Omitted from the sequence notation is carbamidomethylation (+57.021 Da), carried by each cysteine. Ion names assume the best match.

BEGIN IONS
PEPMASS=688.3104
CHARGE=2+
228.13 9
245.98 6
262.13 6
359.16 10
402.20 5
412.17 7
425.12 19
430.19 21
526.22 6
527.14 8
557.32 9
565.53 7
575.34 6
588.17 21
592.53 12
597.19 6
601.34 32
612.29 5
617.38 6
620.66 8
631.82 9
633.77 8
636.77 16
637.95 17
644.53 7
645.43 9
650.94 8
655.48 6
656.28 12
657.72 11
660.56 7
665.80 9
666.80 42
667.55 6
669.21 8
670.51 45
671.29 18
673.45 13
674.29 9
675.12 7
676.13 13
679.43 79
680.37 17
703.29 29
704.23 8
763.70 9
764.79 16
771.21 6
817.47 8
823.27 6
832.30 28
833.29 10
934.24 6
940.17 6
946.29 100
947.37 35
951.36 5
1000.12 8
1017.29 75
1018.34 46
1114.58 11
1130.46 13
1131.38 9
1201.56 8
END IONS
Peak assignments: 262.13 y2, 425.12 y3, 588.17 y4, 703.29 y5, 832.30 y6, 946.29 y7, 1017.29 y8, 1130.46 y9, 601.34 y10 2+, 245.98 b3, 359.16 b4, 430.19 b5, 673.45 b7, 951.36 b9, 1114.58 b10, 228.13 b3-H2O, 412.17 b5-H2O, 526.22 b6-H2O, 527.14 b6-NH3, 656.28 b7-NH3, 771.21 b8-NH3, 934.24 b9-NH3, 402.20 a5, 1201.56 y10 or b11, 679.43 p-H2O 2+, 704.23 y5 isotope, 833.29 y6 isotope, 947.37 y7 isotope, 1018.34 y8 isotope, 1131.38 y9 isotope
Ranked matches:
1) SSALANEDYYSR (prob. 0.99)
Modifications: none
Formula: C58H86N16O23
Monoisotopic mass: 1374.6052 Da
Error: +0.8 ppm
Intensity explained: 63%
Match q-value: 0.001
Specificity: one end was not made by the enzyme
Residues the ladder does not order: S11-R12

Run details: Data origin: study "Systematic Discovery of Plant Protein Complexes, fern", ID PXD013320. Organism of origin: Ceratopteris richardii. The sample: run type: fraction series; material: frond extract; extract: native extract, size exclusion chromatography. Digestion of the proteins employed trypsin. Acquired on Orbitrap Fusion. The fragment scans are low resolution (about ±0.5 m/z).